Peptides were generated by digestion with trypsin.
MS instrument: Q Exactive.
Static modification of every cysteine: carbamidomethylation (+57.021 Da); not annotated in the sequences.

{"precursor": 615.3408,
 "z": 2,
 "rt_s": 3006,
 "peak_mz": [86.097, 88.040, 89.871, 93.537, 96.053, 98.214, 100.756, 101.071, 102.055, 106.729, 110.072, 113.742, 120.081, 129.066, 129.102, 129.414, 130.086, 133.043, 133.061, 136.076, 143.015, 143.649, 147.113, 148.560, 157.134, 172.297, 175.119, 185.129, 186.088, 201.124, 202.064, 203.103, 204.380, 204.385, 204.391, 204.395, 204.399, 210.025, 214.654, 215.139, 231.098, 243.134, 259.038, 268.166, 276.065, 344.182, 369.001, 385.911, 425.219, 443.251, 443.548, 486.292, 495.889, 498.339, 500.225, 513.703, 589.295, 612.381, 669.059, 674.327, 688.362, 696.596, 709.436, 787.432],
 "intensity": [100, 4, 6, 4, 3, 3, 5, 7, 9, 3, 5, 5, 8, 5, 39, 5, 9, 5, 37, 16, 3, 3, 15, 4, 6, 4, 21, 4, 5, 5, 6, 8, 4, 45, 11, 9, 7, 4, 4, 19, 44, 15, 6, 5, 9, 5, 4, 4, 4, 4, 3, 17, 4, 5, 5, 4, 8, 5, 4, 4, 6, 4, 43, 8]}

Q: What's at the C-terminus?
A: Lysine (K).

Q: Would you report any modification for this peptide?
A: No, there is none to report.

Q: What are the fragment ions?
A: 147.113 -> y_1 +K, 589.295 -> y_7, 688.362 -> y_8 +V, 787.432 -> y_9 +V, 231.098 -> b_2 +TE, 344.182 -> b_3 +L, 443.251 -> b_4 +V, 129.102 -> y_1-H2O, 130.086 -> y_1-NH3, 201.124 -> y_2-NH3, 203.103 -> a_2, 186.088 -> internal-GAG, 86.097 -> imm. L/I, 102.055 -> imm. E

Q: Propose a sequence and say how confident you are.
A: TELVVVGEGAGAK
ID confidence: 99%
Other contenders: nothing close

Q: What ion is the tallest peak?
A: At m/z 86.097: imm. L/I, corresponding to the immonium ion of leucine or isoleucine.

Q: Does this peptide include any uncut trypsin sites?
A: None.